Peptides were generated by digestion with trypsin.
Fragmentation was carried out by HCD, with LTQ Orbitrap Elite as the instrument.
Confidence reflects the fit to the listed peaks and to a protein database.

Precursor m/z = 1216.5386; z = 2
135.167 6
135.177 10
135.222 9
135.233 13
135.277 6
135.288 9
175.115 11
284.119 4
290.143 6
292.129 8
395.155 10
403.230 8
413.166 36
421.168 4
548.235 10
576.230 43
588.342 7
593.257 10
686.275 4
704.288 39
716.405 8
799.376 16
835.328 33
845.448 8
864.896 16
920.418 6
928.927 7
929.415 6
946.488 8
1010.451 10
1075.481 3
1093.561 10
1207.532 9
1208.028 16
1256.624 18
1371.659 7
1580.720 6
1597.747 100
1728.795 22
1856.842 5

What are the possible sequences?
(pyro)-QATEYQMPEDYFTEQGKLDR (confident)

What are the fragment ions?
- y(2), 290.14
- y(3), 403.23
- y(5), 588.34
- y(6), 716.41
- y(7), 845.45
- y(8), 946.49
- y(9), 1093.56
- y(10), 1256.62
- y(11), 1371.66
- y(13), 1597.75
- y(13)²⁺, 799.38
- y(14), 1728.80
- y(14)²⁺, 864.90
- y(15), 1856.84
- y(15)²⁺, 928.93
- y(16)²⁺, 1010.45
- b(4), 413.17
- b(5), 576.23
- b(6), 704.29
- b(7), 835.33
- y(13)-NH3, 1580.72
- y(15)-NH3²⁺, 920.42
- b(4)-H2O, 395.16
- b(6)-H2O, 686.28
- a(5), 548.24
- p-H2O²⁺, 1207.53
- p-NH3²⁺, 1208.03
- YQ internal, 292.13
- EYQ internal, 421.17

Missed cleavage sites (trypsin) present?
Missed cleavages: 1; C-terminal to K17.

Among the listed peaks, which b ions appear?
b4, b5, b6 and b7.

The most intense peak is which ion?
m/z 1597.747 is due to y(13), that is, the last 13 residues (PEDYFTEQGKLDR), charge 1+.

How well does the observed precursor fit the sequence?
Compared with the calculated m/z (1216.5392), the error amounts to -0.5 ppm.